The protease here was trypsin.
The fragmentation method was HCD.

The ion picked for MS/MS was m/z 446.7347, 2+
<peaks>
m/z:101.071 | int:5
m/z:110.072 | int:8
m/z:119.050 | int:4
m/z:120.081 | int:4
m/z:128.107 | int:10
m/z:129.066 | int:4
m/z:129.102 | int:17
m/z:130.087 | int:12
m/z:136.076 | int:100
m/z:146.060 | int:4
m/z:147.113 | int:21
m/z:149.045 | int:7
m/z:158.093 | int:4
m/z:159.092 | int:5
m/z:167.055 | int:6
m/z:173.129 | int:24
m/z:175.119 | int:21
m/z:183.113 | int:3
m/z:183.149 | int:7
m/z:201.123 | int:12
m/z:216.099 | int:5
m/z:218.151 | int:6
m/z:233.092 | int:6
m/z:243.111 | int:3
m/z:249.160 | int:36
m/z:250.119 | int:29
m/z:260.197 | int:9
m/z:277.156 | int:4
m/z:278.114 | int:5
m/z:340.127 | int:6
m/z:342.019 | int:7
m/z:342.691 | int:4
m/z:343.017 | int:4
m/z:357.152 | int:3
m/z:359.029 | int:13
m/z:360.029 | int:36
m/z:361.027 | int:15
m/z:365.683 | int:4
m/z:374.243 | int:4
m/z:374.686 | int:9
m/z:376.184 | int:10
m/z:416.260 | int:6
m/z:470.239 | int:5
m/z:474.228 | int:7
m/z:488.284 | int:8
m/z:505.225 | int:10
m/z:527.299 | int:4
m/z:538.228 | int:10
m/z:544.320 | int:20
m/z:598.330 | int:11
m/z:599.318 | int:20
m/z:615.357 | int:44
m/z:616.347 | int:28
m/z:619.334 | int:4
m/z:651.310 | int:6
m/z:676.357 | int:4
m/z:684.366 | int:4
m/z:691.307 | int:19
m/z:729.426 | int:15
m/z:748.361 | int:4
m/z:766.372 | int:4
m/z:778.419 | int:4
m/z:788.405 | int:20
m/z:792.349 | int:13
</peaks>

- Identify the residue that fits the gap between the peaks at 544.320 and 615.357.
  That is a gap of 71.037, so it matches alanine (A) (residue mass 71.037).

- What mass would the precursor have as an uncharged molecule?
  Neutral mass = 2 × (m/z − 1.00728) = 891.455 Da.

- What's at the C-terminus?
  R, arginine.

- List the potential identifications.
  NYAQQLR [99%]

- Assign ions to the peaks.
  136.076 = imm(Y), 615.357 = y5, 250.119 = a2, 175.119 = y1, 544.320 = y4, 598.330 = y5-NH3, 416.260 = y3, 101.071 = imm(Q), 278.114 = b2, 158.093 = y1-NH3, 778.419 = y6, 527.299 = y4-NH3
Looks chimeric with: VTWENDK, 2+, precursor 446.21. Ions: 147.113 = y1, 201.123 = b2, 376.184 = y3, 505.225 = y4, 691.307 = y5, 792.349 = y6